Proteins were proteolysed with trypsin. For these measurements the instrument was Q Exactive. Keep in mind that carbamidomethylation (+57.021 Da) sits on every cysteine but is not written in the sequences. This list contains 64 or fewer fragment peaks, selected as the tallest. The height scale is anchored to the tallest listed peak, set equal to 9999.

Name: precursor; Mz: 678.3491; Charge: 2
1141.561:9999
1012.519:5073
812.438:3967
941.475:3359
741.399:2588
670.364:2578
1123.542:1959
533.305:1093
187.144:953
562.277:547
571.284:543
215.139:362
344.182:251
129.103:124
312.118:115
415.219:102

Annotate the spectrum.
a2 = 187.14, b2 = 215.14, b3 = 344.18, b4 = 415.22, y5 = 533.31, y11-H2O 2+ = 562.28, y11 2+ = 571.28, y6 = 670.36, y7 = 741.40, y8 = 812.44, y9 = 941.48, y10 = 1012.52, y11-H2O = 1123.54, y11 = 1141.56

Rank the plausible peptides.
TIEAEAAHGTVTR (99%)

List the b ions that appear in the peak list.
b2, b3 and b4.

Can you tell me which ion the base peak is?
At m/z 1141.561 the ion is y11, which denotes the last 11 residues (EAEAAHGTVTR), charge 1+.